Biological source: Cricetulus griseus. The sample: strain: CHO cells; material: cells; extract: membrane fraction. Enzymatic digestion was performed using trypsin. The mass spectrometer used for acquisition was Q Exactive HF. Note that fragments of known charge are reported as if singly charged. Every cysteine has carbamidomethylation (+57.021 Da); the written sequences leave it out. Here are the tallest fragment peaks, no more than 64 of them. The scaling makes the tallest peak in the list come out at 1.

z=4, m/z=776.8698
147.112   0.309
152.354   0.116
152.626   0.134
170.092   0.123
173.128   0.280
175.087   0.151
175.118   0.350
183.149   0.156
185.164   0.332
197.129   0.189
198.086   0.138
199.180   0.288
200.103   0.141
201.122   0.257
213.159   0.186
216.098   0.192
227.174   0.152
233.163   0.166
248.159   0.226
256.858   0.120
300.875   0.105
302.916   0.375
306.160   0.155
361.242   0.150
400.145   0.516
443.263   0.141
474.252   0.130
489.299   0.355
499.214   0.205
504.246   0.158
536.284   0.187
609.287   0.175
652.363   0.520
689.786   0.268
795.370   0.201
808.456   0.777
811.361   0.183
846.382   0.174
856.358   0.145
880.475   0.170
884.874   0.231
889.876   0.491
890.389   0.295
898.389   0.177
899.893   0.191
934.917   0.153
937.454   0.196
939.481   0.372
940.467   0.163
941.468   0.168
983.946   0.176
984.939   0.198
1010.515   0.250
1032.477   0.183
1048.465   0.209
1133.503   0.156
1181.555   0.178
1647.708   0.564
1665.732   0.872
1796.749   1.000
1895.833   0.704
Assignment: DSNTVLLPSNPSDVTSMVAQAMGVYGALTK with a calcium ion in place of two protons (+37.947 Da) (unlocalised) (low, 40%)
Ion assignments:
y1: 147.112
int(TV-28): 173.128
int(VL-28): 185.164
int(NT-18): 198.086
int(LL-28): 199.180
int(AQ): 200.103
int(TV): 201.122
int(VL): 213.159
int(NT): 216.098
int(LL): 227.174
y2: 248.159
y3: 361.242
b4-18: 400.145
y5: 489.299
b5-18: 499.214
y6: 652.363
y8: 808.456
y9: 939.481
y19^2: 983.946
y10: 1010.515
y20^2: 1032.477
y23^2: 1181.555
b16-18: 1647.708
b16: 1665.732
b17: 1796.749
b18: 1895.833